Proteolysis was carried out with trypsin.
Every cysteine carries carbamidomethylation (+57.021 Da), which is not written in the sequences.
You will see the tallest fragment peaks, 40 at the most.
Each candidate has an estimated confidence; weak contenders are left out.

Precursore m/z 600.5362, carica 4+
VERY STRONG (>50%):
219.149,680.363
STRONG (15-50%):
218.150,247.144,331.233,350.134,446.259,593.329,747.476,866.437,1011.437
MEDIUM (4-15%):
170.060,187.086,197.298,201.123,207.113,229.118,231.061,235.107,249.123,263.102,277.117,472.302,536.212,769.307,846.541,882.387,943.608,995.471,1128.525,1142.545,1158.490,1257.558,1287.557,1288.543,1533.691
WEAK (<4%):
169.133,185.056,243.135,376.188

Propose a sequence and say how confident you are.
1) FVDDDGKTHLEFEWSFDIAK (99%)

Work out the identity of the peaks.
y2-NH3 at 201.123, int(SF-CO) at 207.113, y2 at 218.150, a2 at 219.149, int(DI) at 229.118, int(DD) at 231.061, int(SF) at 235.107, int(LE) at 243.135, b2 at 247.144, int(EF-CO) at 249.123, int(FD) at 263.102, int(EF) at 277.117, y3 at 331.233, int(SFD) at 350.134, int(FDI) at 376.188, y4 at 446.259, int(WSFD) at 536.212, y5 at 593.329, y6 at 680.363, y7 at 866.437, y8 at 995.471, b10 at 1128.525, y9 at 1142.545, b11 at 1257.558, b13 at 1533.691

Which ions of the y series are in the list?
y2, y3, y4, y5, y6, y7, y8 and y9.